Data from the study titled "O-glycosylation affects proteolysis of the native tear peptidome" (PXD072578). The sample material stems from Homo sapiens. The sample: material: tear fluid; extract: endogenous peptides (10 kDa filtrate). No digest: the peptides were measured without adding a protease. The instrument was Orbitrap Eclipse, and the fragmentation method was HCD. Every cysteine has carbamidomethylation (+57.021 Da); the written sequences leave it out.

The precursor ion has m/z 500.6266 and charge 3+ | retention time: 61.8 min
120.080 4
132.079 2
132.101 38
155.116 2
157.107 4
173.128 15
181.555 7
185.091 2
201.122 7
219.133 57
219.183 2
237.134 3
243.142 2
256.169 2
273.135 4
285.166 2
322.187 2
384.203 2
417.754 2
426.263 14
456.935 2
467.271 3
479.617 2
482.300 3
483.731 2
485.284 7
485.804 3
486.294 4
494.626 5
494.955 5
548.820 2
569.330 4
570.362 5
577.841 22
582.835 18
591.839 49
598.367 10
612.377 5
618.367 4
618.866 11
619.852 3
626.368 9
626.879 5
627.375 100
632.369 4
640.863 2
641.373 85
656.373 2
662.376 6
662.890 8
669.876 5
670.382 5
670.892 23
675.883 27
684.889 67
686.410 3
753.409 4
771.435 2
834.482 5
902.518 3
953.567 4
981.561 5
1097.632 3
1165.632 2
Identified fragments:
y1 +L 132.101
y2 +S 219.133
b2 +RQ 285.166
b4 +LS 485.284
b4(2+) 243.142
b5 +L 598.367
b7(2+) +PR 426.263
b10(2+) +FPS 591.839
b11(2+) +V 641.373
b12(2+) +S 684.889
y2-H2O 201.122
b4-H2O 467.271
b7-NH3(2+) 417.754
b8-NH3 981.561
b10-H2O(2+) 582.835
b11-H2O(2+) 632.369
b12-H2O(2+) 675.883
precursor-H2O(3+) 494.626
precursor-NH3(3+) 494.955
PS internal 185.091
immonium F 120.080
Top candidate: RQLSLPRFPSVSL
Conf.: high, 99%
Modifications: none; Monoisotopic mass: 1498.8620 Da; Error: -2.7 ppm; Explained intensity: 57%; Bonds covered: 7 of 12; Protein match: Proline-rich protein 4 (PRR4, Q16378); Location: 100-112; Protein's organism: Homo sapiens; Order not shown by the fragments: R1-Q2, L3-S4, P6-R7, F8-S10